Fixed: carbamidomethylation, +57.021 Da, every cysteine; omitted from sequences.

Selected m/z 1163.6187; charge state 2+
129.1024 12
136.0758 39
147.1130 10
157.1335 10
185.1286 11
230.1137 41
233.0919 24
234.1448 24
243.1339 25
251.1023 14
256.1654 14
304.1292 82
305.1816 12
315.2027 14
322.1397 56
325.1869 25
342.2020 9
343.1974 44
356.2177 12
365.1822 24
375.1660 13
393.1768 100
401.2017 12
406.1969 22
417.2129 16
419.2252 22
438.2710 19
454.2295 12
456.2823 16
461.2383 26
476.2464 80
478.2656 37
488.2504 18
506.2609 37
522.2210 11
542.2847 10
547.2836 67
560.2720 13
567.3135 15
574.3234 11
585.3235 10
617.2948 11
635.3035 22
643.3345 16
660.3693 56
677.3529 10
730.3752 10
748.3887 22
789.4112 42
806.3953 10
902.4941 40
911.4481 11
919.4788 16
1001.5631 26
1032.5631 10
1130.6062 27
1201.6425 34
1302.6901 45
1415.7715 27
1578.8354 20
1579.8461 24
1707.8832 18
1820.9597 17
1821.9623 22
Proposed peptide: YSAAILEYLTAEVLELAGNASK, secure, 99%
Modified residues: none; Matched intensity: 83%; Bonds covered: 20 of 21; Neutral mass: 2325.223 Da; Order taken from the database: Y1-S2
Peak assignments: {"y1": 147.11, "y2": 234.14, "y3": 305.18, "y4": 419.23, "y5": 476.25, "y6": 547.28, "y7": 660.37, "y8": 789.41, "y9": 902.49, "y10": 1001.56, "y11": 1130.61, "y12": 1201.64, "y13": 1302.69, "y14": 1415.77, "y15": 1578.84, "y16": 1707.88, "y17": 1820.96, "b2": 251.10, "b3": 322.14, "b4": 393.18, "b5": 506.26, "b7": 748.39, "b8": 911.45, "y1-H2O": 129.10, "y7-NH3": 643.33, "b2-H2O": 233.09, "b3-H2O": 304.13, "b4-H2O": 375.17, "b5-H2O": 488.25, "b7-H2O": 730.38, "a4": 365.18, "a5": 478.27, "internal-AI-CO": 157.13, "internal-AI": 185.13, "internal-SAA": 230.11, "internal-LE": 243.13, "internal-AAI": 256.17, "internal-EVL": 342.20, "internal-SAAI": 343.20, "internal-ILE": 356.22, "internal-TAEV": 401.20, "internal-LEY": 406.20, "Imm-Y": 136.08, "y15 isotope": 1579.85, "y17 isotope": 1821.96}

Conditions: Sample organism: Homo sapiens. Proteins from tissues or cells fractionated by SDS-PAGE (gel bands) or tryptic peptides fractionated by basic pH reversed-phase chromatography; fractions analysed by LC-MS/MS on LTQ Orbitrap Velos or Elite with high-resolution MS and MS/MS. Sample details: clinical group: histologically normal; time: fetal; material: ovary; extract: basic reversed-phase peptide fractionation; method: basic reversed-phase fractionation, LTQ Orbitrap Elite; fraction: 03. Dissociation method: HCD.